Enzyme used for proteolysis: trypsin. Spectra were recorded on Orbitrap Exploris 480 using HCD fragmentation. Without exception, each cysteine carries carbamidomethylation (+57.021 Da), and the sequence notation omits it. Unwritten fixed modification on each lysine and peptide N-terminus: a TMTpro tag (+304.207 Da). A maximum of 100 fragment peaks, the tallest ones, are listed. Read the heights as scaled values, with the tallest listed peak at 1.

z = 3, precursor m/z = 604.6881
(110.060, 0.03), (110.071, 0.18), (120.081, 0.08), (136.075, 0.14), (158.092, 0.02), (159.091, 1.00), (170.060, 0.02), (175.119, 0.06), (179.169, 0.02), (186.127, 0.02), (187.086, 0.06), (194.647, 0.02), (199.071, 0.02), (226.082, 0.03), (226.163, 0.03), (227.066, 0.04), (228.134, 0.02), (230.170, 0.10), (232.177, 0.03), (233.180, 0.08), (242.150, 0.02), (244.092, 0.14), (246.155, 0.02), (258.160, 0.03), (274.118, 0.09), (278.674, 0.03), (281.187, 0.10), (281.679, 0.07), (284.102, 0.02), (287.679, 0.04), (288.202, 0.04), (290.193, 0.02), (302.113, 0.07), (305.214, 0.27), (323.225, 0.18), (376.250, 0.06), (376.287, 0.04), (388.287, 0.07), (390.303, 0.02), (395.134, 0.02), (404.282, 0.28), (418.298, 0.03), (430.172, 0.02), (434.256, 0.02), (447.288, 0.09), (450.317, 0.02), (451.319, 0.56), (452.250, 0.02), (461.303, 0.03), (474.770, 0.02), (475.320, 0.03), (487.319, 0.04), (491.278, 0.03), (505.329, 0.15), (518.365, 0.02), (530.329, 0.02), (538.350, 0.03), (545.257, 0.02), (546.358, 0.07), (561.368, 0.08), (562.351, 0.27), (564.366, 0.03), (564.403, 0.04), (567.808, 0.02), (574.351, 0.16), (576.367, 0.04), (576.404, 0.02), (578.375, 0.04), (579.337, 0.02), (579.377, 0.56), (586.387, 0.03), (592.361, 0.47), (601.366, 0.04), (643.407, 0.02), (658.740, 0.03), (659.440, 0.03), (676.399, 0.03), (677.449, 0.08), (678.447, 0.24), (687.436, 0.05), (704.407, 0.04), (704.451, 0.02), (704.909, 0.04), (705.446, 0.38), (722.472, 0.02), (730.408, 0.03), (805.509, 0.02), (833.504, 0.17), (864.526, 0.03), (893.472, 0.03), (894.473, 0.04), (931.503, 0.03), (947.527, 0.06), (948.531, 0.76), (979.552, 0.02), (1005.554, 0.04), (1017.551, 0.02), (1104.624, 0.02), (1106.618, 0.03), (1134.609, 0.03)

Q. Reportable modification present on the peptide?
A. No reportable modification.

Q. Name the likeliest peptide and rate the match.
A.
- VTSIQDWVQK | 0.99

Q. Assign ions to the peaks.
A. 159.091 [imm. W], 226.163 [y(1)++], 228.134 [int VQ], 242.150 [int IQ], 244.092 [int QD], 274.118 [int DW-CO], 281.679 [y(2)-NH3++], 290.193 [y(2)++], 302.113 [int DW], 305.214 [whole tag], 376.287 [a(1)+], 404.282 [b(1)+], 430.172 [int QDW], 451.319 [y(1)+], 487.319 [b(2)-H2O+], 505.329 [b(2)+], 561.368 [y(2)-H2O+], 562.351 [y(2)-NH3+], 564.366 [a(3)+], 574.351 [b(3)-H2O+], 579.377 [y(2)+], 592.361 [b(3)+], 677.449 [a(4)+], 678.447 [y(3)+], 687.436 [b(4)-H2O+], 705.446 [b(4)+], 805.509 [a(5)+], 833.504 [b(5)+], 864.526 [y(4)+], 931.503 [b(6)-NH3+], 948.531 [b(6)+], 979.552 [y(5)+], 1106.618 [a(7)+], 1134.609 [b(7)+]

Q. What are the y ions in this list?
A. y1, y2, y3, y4 and y5.